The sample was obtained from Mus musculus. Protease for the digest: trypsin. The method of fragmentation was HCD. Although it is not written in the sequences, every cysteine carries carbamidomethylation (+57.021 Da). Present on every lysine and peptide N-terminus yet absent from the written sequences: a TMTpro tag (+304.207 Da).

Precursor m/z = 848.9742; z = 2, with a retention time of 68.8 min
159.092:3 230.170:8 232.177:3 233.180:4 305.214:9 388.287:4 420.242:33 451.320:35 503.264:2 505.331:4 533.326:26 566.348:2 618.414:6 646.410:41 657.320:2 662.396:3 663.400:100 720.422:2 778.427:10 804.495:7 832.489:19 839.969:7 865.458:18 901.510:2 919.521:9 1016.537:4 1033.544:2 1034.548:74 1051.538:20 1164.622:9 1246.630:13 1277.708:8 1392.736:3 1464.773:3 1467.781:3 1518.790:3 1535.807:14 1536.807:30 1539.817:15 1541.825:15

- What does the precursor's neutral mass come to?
  The neutral mass is 1695.934 Da, from (m/z − 1.00728) × 2.

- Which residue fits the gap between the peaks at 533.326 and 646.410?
  Delta = 113.084; match: leucine or isoleucine (L/I) (residue mass 113.084).

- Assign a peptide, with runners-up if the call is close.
  DLLWSDPDK (confidence 99%)

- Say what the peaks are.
  y1 (451.320); y2 (566.348); y3 (663.400); y4 (778.427); y5 (865.458); y6 (1051.538); y7 (1164.622); y8 (1277.708); b1 (420.242); b2 (533.326); b3 (646.410); b4 (832.489); b5 (919.521); b6 (1034.548); b8 (1246.630); b5-H2O (901.510); b6-H2O (1016.537); a2 (505.331); a3 (618.414); a4 (804.495); precursor-H2O^2+ (839.969); imm. W (159.092); tag ion (305.214)

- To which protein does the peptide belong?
  Serine/threonine-protein phosphatase PP1-alpha catalytic subunit (Ppp1ca, P62137), residues 203 to 211; number of other genes with the same peptide: 2.

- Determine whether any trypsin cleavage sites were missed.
  No site was missed.

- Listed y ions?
  y1, y2, y3, y4, y5, y6, y7 and y8.